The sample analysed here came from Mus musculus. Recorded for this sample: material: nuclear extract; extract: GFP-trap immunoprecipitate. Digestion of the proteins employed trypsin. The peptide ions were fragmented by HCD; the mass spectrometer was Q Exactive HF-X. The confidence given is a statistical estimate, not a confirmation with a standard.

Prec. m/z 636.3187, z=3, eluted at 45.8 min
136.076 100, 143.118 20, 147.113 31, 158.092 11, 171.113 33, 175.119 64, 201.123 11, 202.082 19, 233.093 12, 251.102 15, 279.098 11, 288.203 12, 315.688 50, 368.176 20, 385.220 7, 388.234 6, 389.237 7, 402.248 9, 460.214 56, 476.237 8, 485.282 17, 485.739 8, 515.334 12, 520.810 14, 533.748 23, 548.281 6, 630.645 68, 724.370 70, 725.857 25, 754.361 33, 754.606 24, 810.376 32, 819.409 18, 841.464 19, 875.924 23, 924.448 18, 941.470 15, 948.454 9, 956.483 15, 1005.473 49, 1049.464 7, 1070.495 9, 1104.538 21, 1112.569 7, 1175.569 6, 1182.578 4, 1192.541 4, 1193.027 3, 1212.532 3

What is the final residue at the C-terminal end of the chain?
The residue is arginine (R).

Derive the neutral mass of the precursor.
By the relation M = (m/z − 1.00728) × 3, M is 1905.934 Da.

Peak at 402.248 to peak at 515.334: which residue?
The peaks are 113.086 apart, matching leucine or isoleucine (L/I) with residue mass 113.084.

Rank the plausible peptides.
RSTDFTSRDYYINIR (99%)

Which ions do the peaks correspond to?
175.119 y_1+
288.203 y_2+
402.248 y_3+
515.334 y_4+
841.464 y_6+
956.483 y_7+
724.370 y_11++
875.924 y_14++
460.214 b_4+
476.237 b_8++
533.748 b_9++
810.376 b_13++
158.092 y_1-NH3+
385.220 y_3-NH3+
548.281 y_8-NH3++
1049.464 b_9-NH3+
1212.532 b_10-NH3+
630.645 prec-NH3+++
251.102 int. DY-CO
279.098 int. DY
136.076 imm(Y)

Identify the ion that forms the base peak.
The ion at m/z 136.076 is imm(Y), corresponding to the immonium ion of tyrosine.

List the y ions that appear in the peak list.
y1, y2, y3, y4, y6, y7, y11 and y14.

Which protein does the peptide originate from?
ATP-dependent RNA helicase DHX15 (Dhx15, O35286), residues 676 to 690.

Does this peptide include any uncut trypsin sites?
The number of missed sites is 2: after R1 and R8.